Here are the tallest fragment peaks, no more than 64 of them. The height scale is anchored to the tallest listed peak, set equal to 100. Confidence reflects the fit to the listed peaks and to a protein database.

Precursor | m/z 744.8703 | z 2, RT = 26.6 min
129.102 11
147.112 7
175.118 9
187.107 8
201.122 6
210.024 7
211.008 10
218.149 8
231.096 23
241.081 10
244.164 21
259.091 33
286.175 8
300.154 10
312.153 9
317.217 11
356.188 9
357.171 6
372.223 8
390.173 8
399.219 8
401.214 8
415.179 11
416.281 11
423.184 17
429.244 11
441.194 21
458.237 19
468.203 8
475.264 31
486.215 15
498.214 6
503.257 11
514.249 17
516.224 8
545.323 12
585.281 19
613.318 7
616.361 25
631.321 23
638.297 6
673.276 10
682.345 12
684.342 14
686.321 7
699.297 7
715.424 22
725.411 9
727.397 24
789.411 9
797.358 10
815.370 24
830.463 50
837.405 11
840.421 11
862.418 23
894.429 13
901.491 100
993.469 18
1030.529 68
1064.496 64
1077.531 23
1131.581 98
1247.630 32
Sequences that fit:
1. EEVTEADVAEVVAK (prob. 0.99)
Modified residues: none
Chemical formula: C63H105N15O26
Calculated monoisotopic mass: 1487.7355 Da
Precursor mass error: -6.4 ppm
Intensity explained: 47%
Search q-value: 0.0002
Fragment annotation: y1+ 147.11, y2+ 218.15, y3+ 317.22, y4+ 416.28, y5+ 545.32, y6+ 616.36, y7+ 715.42, y8+ 830.46, y9+ 901.49, y10+ 1030.53, y11+ 1131.58, b2+ 259.09, y1-H2O+ 129.10, y2-NH3+ 201.12, b2-H2O+ 241.08, b4-H2O+ 441.19, a2+ 231.10, int VAE 300.15, int ADVA 357.17, int VAEV 399.22, int EADV 415.18

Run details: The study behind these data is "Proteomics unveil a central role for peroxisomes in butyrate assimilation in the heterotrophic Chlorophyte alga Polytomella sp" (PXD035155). Origin (species): Polytomella sp. SAG 198.80. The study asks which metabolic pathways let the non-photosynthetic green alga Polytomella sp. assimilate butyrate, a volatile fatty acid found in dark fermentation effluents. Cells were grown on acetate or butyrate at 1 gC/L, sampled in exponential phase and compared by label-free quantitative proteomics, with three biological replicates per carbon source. Recorded for this sample: strain: SAG 198.80; material: cells; medium: HAP medium with acetate (1 gC/L); time: exponential growth phase. Proteolytic enzyme: trypsin. Note that the instrument was Q Exactive HF.